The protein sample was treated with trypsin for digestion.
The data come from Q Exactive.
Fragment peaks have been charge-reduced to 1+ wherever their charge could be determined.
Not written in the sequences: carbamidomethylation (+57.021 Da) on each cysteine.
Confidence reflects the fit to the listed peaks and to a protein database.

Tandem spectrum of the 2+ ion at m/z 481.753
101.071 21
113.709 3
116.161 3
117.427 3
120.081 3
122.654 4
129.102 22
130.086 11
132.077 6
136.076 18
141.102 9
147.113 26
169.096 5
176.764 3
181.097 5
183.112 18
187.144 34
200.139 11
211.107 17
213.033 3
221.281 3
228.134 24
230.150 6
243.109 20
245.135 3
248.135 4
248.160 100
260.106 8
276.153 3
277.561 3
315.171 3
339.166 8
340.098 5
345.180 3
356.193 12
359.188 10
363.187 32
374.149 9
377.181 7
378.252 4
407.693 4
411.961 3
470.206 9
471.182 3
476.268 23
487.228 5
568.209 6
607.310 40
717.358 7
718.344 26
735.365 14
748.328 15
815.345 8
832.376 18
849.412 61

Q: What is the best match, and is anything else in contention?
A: INQMLDTK
Conf.: firm, 99%
Lower-ranked matches: none in contention

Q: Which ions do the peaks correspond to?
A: 248.160: y(2), 849.412: y(7), 607.310: y(5), 363.187: y(3), 718.344: y(6)-NH3, 147.113: y(1), 228.134: b(2), 476.268: y(4), 129.102: y(1)-H2O, 101.071: immonium Q, 243.109: internal-NQ, 832.376: y(7)-NH3, 211.107: b(2)-NH3, 735.365: y(6), 356.193: b(3), 200.139: a(2), 130.086: y(1)-NH3, 359.188: y(6)-H2O(2+), 374.149: internal-NQM, 470.206: b(4)-NH3, 260.106: internal-QM, 339.166: b(3)-NH3, 717.358: y(6)-H2O, 230.150: y(2)-H2O, 487.228: b(4), 345.180: y(3)-H2O